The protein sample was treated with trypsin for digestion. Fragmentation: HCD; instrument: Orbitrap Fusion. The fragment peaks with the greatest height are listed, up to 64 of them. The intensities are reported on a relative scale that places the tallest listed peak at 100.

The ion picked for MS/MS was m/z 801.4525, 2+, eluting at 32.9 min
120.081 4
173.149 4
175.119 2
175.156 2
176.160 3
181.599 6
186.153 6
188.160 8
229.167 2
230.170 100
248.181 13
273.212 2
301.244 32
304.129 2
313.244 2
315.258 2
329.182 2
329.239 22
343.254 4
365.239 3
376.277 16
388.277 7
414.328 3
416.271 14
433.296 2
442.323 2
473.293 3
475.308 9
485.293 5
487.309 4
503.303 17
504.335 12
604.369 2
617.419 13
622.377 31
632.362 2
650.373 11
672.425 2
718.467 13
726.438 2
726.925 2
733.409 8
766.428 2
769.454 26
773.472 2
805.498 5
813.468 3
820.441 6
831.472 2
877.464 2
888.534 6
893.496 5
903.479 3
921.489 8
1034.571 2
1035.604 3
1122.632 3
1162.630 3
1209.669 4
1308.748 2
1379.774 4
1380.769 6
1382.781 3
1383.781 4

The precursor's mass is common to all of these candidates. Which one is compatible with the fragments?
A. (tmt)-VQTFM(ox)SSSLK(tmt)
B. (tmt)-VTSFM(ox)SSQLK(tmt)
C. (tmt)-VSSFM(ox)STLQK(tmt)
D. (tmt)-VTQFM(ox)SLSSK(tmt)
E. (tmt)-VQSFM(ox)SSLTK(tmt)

Option C, (tmt)-VSSFM(ox)STLQK(tmt). The counts of b and y ions that match are 2 for A, 3 for B, 9 for C, 2 for D and 2 for E.

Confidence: 0.99
Peak assignments: F immonium = 120.081, whole tag = 230.170, a1 = 301.244, b1 = 329.239, y1 = 376.277, a2 = 388.277, b2 = 416.271, a3 = 475.308, b3-H2O = 485.293, y2-NH3 = 487.309, b3 = 503.303, y2 = 504.335, y3 = 617.419, a4 = 622.377, b4-H2O = 632.362, b4 = 650.373, y4 = 718.467, b5-CH4SO = 733.409, precursor-CH4SO^2 = 769.454, y5 = 805.498, b6-CH4SO = 820.441, y6-CH4SO = 888.534, b7-CH4SO = 921.489, b8-CH4SO = 1034.571, y7-CH4SO = 1035.604, y8-CH4SO = 1122.632, b9-CH4SO = 1162.630, y9-CH4SO = 1209.669